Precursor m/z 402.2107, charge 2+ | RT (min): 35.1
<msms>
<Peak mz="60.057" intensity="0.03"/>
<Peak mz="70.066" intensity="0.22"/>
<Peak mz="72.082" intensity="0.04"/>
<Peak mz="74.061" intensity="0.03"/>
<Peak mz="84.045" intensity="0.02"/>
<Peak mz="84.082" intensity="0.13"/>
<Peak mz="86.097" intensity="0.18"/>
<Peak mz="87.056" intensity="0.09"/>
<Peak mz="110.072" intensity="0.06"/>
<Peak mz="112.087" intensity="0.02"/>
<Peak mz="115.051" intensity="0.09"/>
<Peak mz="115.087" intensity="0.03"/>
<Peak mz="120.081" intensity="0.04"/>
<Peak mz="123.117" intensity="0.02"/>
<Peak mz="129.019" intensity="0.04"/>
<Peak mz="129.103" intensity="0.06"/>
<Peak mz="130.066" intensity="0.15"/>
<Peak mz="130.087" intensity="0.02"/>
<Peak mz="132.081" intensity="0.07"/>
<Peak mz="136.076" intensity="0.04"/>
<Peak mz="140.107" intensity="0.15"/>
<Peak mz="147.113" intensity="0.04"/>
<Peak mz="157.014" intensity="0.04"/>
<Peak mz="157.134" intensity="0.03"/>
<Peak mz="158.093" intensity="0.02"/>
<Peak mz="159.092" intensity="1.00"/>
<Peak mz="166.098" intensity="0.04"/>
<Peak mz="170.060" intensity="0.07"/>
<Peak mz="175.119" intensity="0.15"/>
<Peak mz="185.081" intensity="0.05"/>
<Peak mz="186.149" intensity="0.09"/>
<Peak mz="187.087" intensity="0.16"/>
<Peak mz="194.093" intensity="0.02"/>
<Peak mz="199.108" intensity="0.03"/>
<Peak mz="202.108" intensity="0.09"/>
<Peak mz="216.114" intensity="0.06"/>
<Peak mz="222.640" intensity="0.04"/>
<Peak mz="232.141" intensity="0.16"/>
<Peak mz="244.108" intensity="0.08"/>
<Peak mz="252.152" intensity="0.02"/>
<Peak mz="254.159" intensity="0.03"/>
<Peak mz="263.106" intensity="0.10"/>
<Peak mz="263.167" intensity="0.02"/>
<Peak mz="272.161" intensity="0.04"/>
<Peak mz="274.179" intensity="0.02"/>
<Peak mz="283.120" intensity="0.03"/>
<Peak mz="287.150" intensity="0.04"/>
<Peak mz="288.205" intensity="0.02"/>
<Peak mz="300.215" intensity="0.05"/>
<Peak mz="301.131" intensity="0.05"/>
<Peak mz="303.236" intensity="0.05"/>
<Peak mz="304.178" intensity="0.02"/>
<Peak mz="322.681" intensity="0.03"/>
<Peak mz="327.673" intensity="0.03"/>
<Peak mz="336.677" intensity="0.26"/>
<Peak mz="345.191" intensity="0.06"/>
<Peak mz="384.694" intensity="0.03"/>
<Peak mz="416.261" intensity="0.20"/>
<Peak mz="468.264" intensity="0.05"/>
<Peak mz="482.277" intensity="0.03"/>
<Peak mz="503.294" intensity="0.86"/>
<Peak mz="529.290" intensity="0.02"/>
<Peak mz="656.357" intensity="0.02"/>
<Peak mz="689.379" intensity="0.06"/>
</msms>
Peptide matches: {"GGWSK(prop)GR": 0.90}
Mods: propionylation on K5; Chemical formula: C35H54N12O10; Calculated mass: 802.4086 Da; Precursor mass error: -2.2 ppm; Backbone bonds with an ion: 5 of 6; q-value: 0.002; Residues the ladder does not order: none
Explained peaks: a2 at 87.056, immonium R-NH3 at 112.087, b2 at 115.051, y1-NH3 at 158.093, immonium W at 159.092, y1 at 175.119, int(GW-CO) at 216.114, y2 at 232.141, int(GW) at 244.108, y4++ at 252.152, int(SK(prop)) at 272.161, b3-H2O at 283.120, b3 at 301.131, y5-NH3++ at 336.677, y5++ at 345.191, y3 at 416.261, y4 at 503.294, y5 at 689.379

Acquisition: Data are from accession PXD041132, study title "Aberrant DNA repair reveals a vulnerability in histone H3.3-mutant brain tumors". Biological source: Homo sapiens. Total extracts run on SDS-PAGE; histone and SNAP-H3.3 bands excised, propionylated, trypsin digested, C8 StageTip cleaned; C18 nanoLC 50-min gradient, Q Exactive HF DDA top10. The sample: strain: U2OS; material: cells (histone gel bands from total extract). The peptides come from proteins digested with trypsin. The peptide ions were fragmented by HCD; the mass spectrometer was Q Exactive HF.